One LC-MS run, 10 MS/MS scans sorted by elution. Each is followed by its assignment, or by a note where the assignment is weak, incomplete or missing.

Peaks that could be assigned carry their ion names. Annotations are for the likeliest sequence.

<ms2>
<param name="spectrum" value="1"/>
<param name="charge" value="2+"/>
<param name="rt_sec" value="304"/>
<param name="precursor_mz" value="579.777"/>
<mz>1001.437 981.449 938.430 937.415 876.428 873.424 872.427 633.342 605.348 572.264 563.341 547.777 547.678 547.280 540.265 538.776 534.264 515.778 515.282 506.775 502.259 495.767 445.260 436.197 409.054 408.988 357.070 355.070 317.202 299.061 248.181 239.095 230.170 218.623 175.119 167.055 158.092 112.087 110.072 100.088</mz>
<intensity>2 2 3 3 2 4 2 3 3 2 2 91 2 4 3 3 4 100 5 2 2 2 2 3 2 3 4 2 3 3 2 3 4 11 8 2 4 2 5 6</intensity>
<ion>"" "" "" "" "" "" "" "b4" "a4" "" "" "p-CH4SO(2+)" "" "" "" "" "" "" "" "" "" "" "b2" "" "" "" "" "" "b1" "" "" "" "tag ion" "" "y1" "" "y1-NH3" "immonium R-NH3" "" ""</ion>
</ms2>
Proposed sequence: (+229.16)-SQTSM(+15.99)GM(+15.99)R, probability 90%
Chemical formula: C41[13C]4H80N13[15N]O17S2
Calculated mass: 1157.5372 Da
Bond coverage: 4 of 7
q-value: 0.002

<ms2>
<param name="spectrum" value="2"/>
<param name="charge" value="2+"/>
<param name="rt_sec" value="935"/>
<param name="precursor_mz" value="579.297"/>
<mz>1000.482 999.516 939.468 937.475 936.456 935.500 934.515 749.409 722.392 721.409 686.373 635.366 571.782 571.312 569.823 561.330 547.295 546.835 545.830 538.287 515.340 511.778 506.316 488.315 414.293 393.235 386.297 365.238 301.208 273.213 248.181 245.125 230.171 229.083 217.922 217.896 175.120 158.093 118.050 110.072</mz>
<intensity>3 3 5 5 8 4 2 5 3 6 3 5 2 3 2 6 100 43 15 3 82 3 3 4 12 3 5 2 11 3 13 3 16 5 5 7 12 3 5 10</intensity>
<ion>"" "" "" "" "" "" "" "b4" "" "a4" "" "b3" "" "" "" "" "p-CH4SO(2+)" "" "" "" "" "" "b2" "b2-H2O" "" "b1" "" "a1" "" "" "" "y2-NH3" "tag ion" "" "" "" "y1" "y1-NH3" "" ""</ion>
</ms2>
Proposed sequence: (+229.16)-YIENM(+15.99)SR, probability 90%
Chemical formula: C46[13C]4H81N12[15N]O16S
Calculated mass: 1156.5749 Da
Bond coverage: 5 of 6
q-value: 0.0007
Protein match: PHD finger protein 6 (Phf6, A6KUK6)

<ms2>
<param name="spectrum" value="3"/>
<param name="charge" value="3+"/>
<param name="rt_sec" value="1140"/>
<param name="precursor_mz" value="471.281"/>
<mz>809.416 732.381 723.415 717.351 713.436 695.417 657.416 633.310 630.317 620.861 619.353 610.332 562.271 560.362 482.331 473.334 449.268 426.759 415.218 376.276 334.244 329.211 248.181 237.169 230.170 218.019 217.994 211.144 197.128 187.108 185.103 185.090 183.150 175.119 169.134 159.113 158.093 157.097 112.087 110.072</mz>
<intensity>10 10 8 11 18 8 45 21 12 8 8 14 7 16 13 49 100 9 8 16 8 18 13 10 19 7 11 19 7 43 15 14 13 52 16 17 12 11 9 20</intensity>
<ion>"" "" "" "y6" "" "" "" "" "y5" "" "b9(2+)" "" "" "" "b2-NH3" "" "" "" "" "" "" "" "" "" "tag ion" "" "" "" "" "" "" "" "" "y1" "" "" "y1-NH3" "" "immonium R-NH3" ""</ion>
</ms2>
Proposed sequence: (+229.16)-RIPVSPEQTR, probability 90%
Chemical formula: C58[13C]4H107N18[15N]O18
Calculated mass: 1410.8146 Da
Bond coverage: 3 of 9
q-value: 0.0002
Protein match: Actin related protein 8 (Actr8, A0ABK0LPE7)

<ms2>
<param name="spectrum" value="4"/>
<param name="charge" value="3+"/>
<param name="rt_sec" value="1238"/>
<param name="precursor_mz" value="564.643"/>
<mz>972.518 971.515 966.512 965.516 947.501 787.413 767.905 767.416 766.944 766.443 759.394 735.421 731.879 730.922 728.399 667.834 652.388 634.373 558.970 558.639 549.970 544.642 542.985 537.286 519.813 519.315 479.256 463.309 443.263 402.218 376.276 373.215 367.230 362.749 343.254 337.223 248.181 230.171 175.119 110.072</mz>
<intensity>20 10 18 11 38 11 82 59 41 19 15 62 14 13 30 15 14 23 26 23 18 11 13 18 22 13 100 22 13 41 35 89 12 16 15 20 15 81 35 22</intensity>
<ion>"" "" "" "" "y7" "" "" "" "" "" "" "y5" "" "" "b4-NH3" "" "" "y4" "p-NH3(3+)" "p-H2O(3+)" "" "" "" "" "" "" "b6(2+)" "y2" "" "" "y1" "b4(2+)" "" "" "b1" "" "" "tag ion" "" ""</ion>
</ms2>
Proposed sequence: (+229.16)-IMRDPDTGNSK(+229.16), probability 99%
Chemical formula: C65[13C]8H124N18[15N]2O23S
Calculated mass: 1690.9078 Da
Bond coverage: 6 of 10
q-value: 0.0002
Protein match: Splicing factor 3B subunit 4 (Sf3b4, Q6AYL5)

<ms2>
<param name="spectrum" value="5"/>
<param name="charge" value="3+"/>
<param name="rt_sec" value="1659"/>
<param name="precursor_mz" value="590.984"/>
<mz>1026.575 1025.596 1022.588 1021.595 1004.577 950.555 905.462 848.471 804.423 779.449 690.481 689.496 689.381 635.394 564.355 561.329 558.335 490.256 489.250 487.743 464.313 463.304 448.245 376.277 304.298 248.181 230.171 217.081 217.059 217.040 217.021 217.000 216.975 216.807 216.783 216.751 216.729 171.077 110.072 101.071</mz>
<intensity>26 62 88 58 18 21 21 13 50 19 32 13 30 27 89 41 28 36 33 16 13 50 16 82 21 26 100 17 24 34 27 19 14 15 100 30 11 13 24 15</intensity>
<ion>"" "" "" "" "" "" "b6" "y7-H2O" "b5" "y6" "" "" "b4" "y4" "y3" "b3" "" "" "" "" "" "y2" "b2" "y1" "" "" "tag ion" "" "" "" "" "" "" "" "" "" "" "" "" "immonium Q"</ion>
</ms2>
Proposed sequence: (+229.16)-MSLQDTSGSATSK(+229.16), probability 99%
Chemical formula: C67[13C]8H129N17[15N]2O27S
Calculated mass: 1769.9235 Da
Bond coverage: 10 of 12
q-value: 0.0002
Protein match: Microtubule-associated protein 2 (Map2, P15146)

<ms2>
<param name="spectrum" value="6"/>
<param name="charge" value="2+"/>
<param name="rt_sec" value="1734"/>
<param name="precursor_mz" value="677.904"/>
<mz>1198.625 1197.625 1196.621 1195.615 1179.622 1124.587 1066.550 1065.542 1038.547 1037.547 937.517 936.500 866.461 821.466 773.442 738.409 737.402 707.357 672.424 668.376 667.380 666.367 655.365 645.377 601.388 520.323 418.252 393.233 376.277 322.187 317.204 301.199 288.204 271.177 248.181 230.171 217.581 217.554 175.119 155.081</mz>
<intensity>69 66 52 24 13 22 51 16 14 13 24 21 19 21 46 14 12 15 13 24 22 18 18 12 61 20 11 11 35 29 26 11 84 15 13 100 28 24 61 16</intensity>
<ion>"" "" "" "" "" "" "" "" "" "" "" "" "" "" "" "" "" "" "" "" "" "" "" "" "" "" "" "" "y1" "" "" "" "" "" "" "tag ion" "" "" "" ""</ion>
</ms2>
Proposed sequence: (+229.16)-TEVAYVSK(+229.16), probability 60%; (+229.16)-SGRGHMLVIR, probability 10%

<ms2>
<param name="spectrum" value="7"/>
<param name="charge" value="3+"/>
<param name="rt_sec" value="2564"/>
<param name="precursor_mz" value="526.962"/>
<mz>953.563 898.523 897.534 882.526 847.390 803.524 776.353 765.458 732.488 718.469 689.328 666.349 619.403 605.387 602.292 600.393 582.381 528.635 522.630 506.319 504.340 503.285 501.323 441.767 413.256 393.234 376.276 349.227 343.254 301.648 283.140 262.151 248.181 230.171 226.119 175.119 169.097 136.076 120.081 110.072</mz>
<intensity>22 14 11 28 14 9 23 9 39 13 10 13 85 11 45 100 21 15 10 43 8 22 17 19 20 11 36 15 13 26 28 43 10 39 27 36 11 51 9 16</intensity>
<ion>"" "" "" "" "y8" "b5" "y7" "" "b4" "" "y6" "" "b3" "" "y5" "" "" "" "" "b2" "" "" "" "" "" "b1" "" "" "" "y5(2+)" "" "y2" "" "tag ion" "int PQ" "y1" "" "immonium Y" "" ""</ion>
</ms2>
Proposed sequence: (+229.16)-YLLLASSPQDSR, probability 99%
Chemical formula: C67[13C]4H116N17[15N]O22
Calculated mass: 1577.8616 Da
Bond coverage: 9 of 11
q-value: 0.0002
Protein match: TBC1 domain family member 17 (Tbc1d17, A6JAS9)

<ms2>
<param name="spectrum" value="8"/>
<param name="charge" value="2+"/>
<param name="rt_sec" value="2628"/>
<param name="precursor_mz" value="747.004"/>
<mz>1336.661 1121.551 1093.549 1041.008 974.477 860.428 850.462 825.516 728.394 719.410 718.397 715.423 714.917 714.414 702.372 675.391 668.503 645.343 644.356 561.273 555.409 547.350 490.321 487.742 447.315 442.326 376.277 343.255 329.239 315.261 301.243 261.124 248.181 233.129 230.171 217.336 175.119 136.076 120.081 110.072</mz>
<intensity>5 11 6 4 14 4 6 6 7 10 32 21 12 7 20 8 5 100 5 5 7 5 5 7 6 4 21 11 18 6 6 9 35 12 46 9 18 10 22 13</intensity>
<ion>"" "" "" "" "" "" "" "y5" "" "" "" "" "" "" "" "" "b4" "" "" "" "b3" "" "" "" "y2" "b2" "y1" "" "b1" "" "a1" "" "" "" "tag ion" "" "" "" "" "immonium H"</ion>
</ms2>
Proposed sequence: (+229.16)-VLLLHQLAK(+229.16), probability 99%
Chemical formula: C65[13C]8H127N15[15N]2O15
Calculated mass: 1491.9907 Da
Bond coverage: 6 of 8
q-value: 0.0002
Protein match: Beta 3-glucosyltransferase (B3glct, A0ABK0LW29)

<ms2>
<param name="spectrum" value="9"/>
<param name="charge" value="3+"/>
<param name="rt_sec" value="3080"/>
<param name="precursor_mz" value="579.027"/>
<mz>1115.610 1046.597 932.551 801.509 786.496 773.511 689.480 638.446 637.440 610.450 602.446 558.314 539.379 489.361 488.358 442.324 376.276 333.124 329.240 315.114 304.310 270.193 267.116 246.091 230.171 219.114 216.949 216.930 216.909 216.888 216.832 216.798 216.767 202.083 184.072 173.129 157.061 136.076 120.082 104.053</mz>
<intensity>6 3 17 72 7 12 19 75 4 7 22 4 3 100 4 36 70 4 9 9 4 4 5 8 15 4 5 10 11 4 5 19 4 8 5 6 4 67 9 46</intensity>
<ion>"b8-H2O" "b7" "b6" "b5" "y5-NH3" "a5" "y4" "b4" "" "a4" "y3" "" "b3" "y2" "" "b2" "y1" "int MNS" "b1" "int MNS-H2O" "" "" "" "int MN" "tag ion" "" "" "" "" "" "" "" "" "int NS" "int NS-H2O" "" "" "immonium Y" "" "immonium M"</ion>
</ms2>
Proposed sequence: (+229.16)-VLPVYMNSLLK(+229.16), probability 99%
Chemical formula: C76[13C]8H141N15[15N]2O19S
Calculated mass: 1734.0519 Da
Bond coverage: 10 of 10
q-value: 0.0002

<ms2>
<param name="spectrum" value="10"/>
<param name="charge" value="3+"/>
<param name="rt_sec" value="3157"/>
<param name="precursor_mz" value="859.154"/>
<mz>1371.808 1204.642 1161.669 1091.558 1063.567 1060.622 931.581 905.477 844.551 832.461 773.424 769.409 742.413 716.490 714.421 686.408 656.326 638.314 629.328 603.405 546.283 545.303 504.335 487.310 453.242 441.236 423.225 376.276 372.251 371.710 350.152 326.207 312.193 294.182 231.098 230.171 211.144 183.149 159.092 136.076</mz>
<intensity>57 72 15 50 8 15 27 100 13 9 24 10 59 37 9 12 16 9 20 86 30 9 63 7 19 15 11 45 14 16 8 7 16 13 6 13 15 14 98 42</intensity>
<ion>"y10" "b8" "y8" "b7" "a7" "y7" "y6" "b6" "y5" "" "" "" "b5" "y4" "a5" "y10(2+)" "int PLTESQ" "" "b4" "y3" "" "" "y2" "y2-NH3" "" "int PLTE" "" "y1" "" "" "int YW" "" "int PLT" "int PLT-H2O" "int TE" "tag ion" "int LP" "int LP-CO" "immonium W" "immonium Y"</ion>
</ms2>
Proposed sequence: (+229.16)-AAPC(+57.02)IYWLPLTESQIVQK(+229.16), probability 99%
Chemical formula: C114[13C]8H193N25[15N]2O31S
Calculated mass: 2574.4286 Da
Bond coverage: 13 of 17
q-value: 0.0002
Protein match: Apoptotic chromatin condensation inducer in the nucleus (Acin1, E9PST5)

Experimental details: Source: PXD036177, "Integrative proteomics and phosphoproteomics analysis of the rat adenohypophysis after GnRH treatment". Source species: Rattus norvegicus. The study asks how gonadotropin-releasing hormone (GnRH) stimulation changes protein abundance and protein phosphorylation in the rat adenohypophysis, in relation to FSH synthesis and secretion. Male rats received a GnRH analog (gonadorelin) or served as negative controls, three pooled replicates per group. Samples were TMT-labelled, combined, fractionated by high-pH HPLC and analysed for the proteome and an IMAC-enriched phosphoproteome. Recorded for this sample: material: adenohypophysis; multiplexed conditions: negative control and GnRH (gonadorelin) treated. The digestion used trypsin. Spectra from Q Exactive HF, fragmentation method HCD.